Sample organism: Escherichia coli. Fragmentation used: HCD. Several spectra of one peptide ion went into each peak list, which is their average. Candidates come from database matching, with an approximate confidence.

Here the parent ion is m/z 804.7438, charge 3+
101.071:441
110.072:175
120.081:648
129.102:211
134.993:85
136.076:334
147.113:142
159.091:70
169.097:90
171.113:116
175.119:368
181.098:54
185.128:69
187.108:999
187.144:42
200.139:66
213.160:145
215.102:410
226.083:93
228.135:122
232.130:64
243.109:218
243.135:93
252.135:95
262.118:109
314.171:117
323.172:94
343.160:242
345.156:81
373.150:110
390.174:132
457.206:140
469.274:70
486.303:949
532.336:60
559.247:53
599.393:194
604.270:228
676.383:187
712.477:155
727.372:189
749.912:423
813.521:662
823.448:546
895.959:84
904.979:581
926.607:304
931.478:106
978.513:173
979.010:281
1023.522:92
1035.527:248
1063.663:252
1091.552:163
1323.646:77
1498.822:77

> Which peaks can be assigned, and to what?
imm(Q) = 101.071, imm(H) = 110.072, imm(F) = 120.081, imm(Y) = 136.076, y1 = 175.119, a2 = 187.108, int VQ-CO = 200.139, b2 = 215.102, int VQ = 228.135, int QN = 243.109, int NF = 262.118, b3 = 343.160, int QNF = 390.174, b4 = 457.206, y4-NH3 = 469.274, y4 = 486.303, y9++ = 532.336, y5 = 599.393, b5 = 604.270, y11++ = 676.383, y6 = 712.477, y12++ = 749.912, y7 = 813.521, y13++ = 823.448, y14-H2O++ = 895.959, y14++ = 904.979, y8 = 926.607, y15++ = 978.513, y15++ isotope = 979.010, y16++ = 1035.527, y9 = 1063.663, y12 = 1498.822

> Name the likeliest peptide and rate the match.
- DVQNFYFFC(+57.02)QHITLIPTLR, probability 0.99

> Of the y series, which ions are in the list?
y1, y4, y5, y6, y7, y8, y9, y11, y12, y13, y14, y15 and y16.

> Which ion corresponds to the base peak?
The peak at m/z 187.108 comes from a2, that is, the first 2 residues (DV), charge 1+, minus CO.

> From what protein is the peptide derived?
Hydrogenase maturation factor HypD (hypD, P24192), residues 165 to 183.

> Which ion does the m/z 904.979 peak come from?
For m/z 904.979, the assignment is y14++: the last 14 residues (YFFCQHITLIPTLR), charge 2+.